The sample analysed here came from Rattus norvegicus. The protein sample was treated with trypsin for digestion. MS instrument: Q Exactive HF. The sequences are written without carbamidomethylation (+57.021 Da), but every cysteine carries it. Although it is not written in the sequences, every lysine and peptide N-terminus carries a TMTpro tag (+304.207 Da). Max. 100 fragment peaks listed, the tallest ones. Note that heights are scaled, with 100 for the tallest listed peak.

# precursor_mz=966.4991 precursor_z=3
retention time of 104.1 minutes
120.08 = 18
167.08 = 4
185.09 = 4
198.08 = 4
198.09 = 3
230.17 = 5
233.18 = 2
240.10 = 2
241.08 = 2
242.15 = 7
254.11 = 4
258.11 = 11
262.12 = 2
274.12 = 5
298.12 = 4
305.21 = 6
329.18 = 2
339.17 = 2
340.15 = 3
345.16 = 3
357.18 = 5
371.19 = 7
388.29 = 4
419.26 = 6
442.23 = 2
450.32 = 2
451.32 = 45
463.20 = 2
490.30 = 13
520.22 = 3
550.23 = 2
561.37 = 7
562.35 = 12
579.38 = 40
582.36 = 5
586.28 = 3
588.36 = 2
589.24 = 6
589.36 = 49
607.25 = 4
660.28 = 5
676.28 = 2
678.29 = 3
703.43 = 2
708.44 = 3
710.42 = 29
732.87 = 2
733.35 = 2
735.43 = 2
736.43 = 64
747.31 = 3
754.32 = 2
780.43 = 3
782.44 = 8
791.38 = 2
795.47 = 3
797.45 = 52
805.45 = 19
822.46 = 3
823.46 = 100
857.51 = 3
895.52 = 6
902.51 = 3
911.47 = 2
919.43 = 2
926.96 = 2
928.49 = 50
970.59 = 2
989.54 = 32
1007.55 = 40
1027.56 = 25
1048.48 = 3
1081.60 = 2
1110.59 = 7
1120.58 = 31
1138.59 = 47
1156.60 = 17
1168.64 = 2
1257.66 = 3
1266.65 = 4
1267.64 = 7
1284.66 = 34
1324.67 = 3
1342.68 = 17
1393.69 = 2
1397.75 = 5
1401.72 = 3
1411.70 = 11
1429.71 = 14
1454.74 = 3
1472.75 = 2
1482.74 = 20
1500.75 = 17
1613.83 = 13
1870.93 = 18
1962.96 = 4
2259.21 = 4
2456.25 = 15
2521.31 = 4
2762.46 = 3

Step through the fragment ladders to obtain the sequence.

Precursor record: m/z 966.4991 | charge 3+ | neutral mass 2896.475 Da.

y series, read from the C-terminus, starting from water plus a proton (19.018):
y1 451.32: +432.30 = K(+304.21)
y2 579.38: +128.06 = Q
y3 710.42: +131.04 = M
y4 797.45: +87.03 = S
y5 928.49: +131.04 = M
y6 1027.56: +99.07 = V
y7 1156.60: +129.04 = E
y8 1284.66: +128.06 = Q
y9 1397.75: +113.09 = L/I
MH+ exceeds the last y ion by 1499.73, corresponding to unidentified residues

For the b series, read from the N-terminus and start from a proton (1.007):
b1 419.26: +418.25 = N with the terminal +304.21
b2 490.30: +71.04 = A
b3 589.36: +99.06 = V
b4 736.43: +147.07 = F
b5 823.46: +87.03 = S
b7 1007.55: +184.09 = possibly P + S (order not shown)
b8 1138.59: +131.04 = M
b10 1342.68: +204.09 = possibly F + G (order not shown)
b11 1429.71: +87.03 = S
b12 1500.75: +71.04 = A
b13 1613.83: +113.08 = L/I
b15 1870.93: +257.10 = possibly A + W, or C(+57.02) + P, or E + Q (order not shown)

These steps get as far as NAVFS(184.09 Da)M(204.09 Da)SALQEVMSMQK, leaving the gaps open. Mass does not tell L from I, so L stands for either.

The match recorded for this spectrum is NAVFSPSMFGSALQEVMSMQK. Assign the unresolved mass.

- PS: calculated 184.085, observed 184.09
- FG: calculated 204.090, observed 204.09
Whole peptide: calculated 2896.478 Da, measured 2896.475.

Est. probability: 0.99
Fragment annotation:
y1 +K 451.32
y2 +Q 579.38
y3 +M 710.42
y4 +S 797.45
y5 +M 928.49
y6 +V 1027.56
y7 +E 1156.60
y8 +Q 1284.66
y9 +L 1397.75
b1 +N 419.26
b2 +A 490.30
b3 +V 589.36
b4 +F 736.43
b5 +S 823.46
b7 +PS 1007.55
b8 +M 1138.59
b10 +FG 1342.68
b11 +S 1429.71
b12 +A 1500.75
b13 +L 1613.83
b15 +QE 1870.93
y2-17 562.35
y4-17 780.43
y5-17 911.47
y8-18 1266.65
b5-18 805.45
b6-18 902.51
b7-18 989.54
b8-18 1120.58
b9-18 1267.64
b10-18 1324.67
b11-18 1411.70
b12-18 1482.74
a3 561.37
a4 708.44
a5 795.47
a8 1110.59
a11 1401.72
a12 1472.75
internal SP-18 167.08
internal SP 185.09
internal QE-18 240.10
internal LQ 242.15
internal QE 258.11
internal GSAL 329.18
internal QEV-18 339.17
internal QEV 357.18
internal LQE 371.19
internal ALQE 442.23
internal PSMF 463.20
internal PSMFG 520.22
internal PSMFGS 607.25
imm(F) 120.08
intact tag 305.21